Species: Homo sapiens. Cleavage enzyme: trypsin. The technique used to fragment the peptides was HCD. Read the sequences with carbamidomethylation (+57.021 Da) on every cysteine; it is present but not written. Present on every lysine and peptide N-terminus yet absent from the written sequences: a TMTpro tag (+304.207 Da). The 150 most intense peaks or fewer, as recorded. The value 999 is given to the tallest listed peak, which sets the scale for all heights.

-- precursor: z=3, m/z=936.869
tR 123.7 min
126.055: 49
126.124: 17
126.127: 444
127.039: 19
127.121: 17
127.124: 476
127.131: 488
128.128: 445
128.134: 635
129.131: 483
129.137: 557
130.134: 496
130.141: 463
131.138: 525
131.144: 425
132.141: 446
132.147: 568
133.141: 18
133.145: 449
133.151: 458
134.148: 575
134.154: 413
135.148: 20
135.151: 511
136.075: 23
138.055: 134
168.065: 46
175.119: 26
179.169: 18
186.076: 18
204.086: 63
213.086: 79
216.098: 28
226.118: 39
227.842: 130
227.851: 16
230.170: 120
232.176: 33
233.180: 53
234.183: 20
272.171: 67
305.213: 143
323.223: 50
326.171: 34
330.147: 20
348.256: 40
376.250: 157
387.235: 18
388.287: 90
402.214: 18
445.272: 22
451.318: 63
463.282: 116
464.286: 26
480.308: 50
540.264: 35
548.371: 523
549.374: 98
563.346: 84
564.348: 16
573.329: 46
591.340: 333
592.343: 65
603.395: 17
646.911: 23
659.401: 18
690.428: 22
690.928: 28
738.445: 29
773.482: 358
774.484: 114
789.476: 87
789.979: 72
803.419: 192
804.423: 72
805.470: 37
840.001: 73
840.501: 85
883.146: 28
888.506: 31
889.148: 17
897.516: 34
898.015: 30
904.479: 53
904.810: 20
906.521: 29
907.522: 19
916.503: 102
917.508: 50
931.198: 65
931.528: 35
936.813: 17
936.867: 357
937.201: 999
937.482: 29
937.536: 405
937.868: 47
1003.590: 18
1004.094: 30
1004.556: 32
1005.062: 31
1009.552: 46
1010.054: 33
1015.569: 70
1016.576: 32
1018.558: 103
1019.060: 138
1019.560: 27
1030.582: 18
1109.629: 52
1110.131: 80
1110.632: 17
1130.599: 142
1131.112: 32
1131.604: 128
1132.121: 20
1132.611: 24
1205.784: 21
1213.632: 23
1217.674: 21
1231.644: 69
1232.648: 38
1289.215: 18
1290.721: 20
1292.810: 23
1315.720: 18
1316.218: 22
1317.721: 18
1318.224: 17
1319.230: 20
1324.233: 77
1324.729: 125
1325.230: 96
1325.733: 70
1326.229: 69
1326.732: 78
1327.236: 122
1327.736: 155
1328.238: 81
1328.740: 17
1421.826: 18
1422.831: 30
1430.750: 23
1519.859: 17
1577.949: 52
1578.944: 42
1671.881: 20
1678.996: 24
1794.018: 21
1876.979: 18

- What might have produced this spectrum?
  ASQPDLVDTPTSSKPQPK (99%)

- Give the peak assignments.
  126.124 = tag reporter; 126.127 = tag reporter; 127.121 = tag reporter; 127.124 = tag reporter; 127.131 = tag reporter; 128.128 = tag reporter; 128.134 = tag reporter; 129.131 = tag reporter; 129.137 = tag reporter; 130.134 = tag reporter; 130.141 = tag reporter; 131.138 = tag reporter; 131.144 = tag reporter; 132.141 = tag reporter; 132.147 = tag reporter; 133.141 = tag reporter; 133.145 = tag reporter; 133.151 = tag reporter; 134.148 = tag reporter; 134.154 = tag reporter; 135.148 = tag reporter; 135.151 = tag reporter; 213.086 = internal PD; 216.098 = internal SQ; 226.118 = internal QP; 305.213 = tag ion; 326.171 = internal PDL; 348.256 = a1; 376.250 = b1; 445.272 = b2-H2O; 451.318 = y1; 463.282 = b2; 464.286 = b2 13C; 540.264 = internal PDLVD; 548.371 = y2; 549.374 = y2 13C; 563.346 = a3; 564.348 = a3 13C; 573.329 = b3-H2O; 591.340 = b3; 592.343 = b3 13C; 603.395 = y5^2+; 646.911 = y6^2+; 659.401 = y3-NH3; 690.428 = y7^2+; 690.928 = y7^2+ 13C; 773.482 = y4; 774.484 = y4 13C; 789.476 = y9^2+; 789.979 = y9^2+ 13C; 803.419 = b5; 804.423 = b5 13C; 805.470 = internal PTSSK; 840.001 = y10^2+; 840.501 = y10^2+ 13C; 888.506 = y11-H2O^2+; 897.516 = y11^2+; 898.015 = y11^2+ 13C; 916.503 = b6; 917.508 = b6 13C; 931.198 = precursor-NH3^3+; 931.528 = precursor-NH3^3+ 13C; 936.867 = precursor^3+; 937.201 = precursor^3+ 13C; 937.536 = precursor^3+ 13C2; 937.868 = precursor^3+ 13C3; 1003.590 = y13^2+; 1004.094 = y13^2+ 13C; 1009.552 = b14-H2O^2+; 1010.054 = b14-H2O^2+ 13C; 1015.569 = b7; 1016.576 = b7 13C; 1018.558 = b14^2+; 1019.060 = b14^2+ 13C; 1019.560 = b14^2+ 13C2; 1109.629 = y15^2+; 1110.131 = y15^2+ 13C; 1110.632 = y15^2+ 13C2; 1130.599 = b8; 1131.604 = b8 13C; 1132.611 = b8 13C2; 1205.784 = y5; 1213.632 = b9-H2O; 1231.644 = b9; 1232.648 = b9 13C; 1292.810 = y6; 1577.949 = y9; 1578.944 = y9 13C; 1678.996 = y10; 1794.018 = y11